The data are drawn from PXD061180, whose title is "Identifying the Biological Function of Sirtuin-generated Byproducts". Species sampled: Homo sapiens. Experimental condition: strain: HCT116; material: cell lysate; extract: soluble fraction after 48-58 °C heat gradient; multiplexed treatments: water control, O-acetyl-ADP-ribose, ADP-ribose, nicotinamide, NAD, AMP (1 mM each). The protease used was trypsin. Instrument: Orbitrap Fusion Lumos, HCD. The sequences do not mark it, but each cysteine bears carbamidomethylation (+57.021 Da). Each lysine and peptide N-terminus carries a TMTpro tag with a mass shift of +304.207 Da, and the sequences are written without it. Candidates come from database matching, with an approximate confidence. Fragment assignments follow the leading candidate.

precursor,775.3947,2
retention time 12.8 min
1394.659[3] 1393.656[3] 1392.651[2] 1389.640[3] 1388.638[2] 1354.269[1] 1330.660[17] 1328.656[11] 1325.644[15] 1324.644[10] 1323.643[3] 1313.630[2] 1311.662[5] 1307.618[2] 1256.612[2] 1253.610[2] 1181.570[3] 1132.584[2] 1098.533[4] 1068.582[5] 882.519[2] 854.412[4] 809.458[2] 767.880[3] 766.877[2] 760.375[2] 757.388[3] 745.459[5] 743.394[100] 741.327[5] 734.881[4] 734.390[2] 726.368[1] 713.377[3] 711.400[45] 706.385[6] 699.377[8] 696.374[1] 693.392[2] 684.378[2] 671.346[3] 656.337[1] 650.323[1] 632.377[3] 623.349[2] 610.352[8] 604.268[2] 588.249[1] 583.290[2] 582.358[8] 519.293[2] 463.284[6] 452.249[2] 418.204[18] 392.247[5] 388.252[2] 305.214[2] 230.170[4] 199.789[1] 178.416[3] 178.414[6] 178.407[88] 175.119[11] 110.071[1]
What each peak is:
Imm-H: 110.071
y_1: 175.119
cleaved tag: 305.214
y_3: 418.204
b_1: 452.249
b_2-CH4SO: 519.293
b_2: 583.290
y_5: 604.268
b_3-CH4SO: 632.377
b_3: 696.374
y_6: 741.327
parent-CH4SO 2+: 743.394
b_4-CH4SO: 745.459
parent-NH3 2+: 766.877
b_4: 809.458
y_7: 854.412
b_5-CH4SO: 882.519
b_7-CH4SO: 1068.582
y_9: 1098.533
b_7: 1132.584
b_9-CH4SO: 1311.662
Potential peptides:
1. M(+15.99)MLIHADQDR | moderate
Observed mass: 1548.775 Da